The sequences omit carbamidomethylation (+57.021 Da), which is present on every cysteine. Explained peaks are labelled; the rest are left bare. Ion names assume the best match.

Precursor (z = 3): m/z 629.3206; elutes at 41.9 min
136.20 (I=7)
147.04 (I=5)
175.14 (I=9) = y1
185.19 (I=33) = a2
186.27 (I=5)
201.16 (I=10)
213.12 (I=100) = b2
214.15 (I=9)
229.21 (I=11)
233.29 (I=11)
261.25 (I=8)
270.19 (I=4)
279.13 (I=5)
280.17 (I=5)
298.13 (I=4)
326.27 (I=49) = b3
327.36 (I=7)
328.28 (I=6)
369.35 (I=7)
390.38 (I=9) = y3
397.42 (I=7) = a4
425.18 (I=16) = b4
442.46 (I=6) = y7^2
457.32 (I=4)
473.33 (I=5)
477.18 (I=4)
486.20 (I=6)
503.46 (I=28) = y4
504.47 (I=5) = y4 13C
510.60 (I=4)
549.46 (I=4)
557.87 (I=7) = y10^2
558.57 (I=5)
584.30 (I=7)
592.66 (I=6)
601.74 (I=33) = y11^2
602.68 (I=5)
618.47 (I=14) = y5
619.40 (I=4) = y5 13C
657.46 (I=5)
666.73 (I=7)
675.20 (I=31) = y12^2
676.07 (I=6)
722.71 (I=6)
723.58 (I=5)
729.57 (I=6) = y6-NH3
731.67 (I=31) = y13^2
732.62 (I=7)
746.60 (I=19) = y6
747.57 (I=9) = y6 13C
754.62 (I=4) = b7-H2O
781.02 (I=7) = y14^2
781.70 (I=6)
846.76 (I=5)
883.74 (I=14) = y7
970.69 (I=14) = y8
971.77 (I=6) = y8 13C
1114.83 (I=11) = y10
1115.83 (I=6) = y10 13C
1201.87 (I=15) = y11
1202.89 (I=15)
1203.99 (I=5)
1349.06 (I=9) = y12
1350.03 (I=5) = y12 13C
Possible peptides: {"PN(deam)IVLFSGSSHQDLSQR": "almost certain"}
Mods: deamidation on N2 | Elemental formula: C81H128N24O28 | Error: +3.7 ppm | Backbone bonds with an ion: 13 of 16

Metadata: In terms of species, the sample is from Sus scrofa domesticus. Proteomics of seminal plasma extracellular vesicles from boars with extremely high or low sperm motility, to find protein biomarkers related to sperm motility. Twelve boars were studied, six per motility group. Recorded for this sample: strain: Yorkshire; material: seminal plasma extracellular vesicles; extract: ultracentrifugation-isolated vesicles, urea lysis, FASP trypsin digest. The protein sample was treated with trypsin for digestion. Acquired on Orbitrap Fusion with HCD. The fragment scans are low resolution (about ±0.5 m/z).